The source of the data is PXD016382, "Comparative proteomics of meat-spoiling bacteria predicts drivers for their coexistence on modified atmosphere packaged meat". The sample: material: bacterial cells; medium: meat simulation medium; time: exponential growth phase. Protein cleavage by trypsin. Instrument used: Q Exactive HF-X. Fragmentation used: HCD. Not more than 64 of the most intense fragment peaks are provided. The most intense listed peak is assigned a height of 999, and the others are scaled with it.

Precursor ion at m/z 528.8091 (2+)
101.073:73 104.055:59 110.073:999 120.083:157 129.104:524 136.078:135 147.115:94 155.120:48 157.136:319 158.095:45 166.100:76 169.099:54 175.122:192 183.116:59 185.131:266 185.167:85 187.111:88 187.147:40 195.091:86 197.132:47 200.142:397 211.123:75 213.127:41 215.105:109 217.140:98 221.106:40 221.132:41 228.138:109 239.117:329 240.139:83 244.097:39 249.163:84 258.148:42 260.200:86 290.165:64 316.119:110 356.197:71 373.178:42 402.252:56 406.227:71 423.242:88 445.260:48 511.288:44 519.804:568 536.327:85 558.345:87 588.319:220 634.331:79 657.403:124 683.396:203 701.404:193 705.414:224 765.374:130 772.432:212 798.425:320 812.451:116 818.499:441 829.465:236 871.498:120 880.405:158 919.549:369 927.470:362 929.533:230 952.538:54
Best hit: HTLFINVGR, confident
PTMs: none | Molecular formula: C48H77N15O12 | Calculated monoisotopic mass: 1055.5876 Da | Precursor mass error: +15.2 ppm | Bond coverage: 6 of 8 | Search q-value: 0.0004 | Neutral mass: 1055.604 Da | Residues the ladder does not order: N6-G8
Fragment matches: 110.073 is immonium H | 120.083 is immonium F | 158.095 is y1-NH3 | 175.122 is y1 | 211.123 is a2 | 221.106 is b2-H2O | 239.117 is b2 | 445.260 is y4 | 519.804 is precursor-H2O^2+ | 558.345 is y5 | 705.414 is y6 | 818.499 is y7 | 919.549 is y8
Another precursor seems to contribute: KEDFITFR (2+, m/z 528.29): 258.148 is b2 | 373.178 is b3 | 423.242 is y3 | 536.327 is y4 | 683.396 is y5 | 798.425 is y6 | 927.470 is y7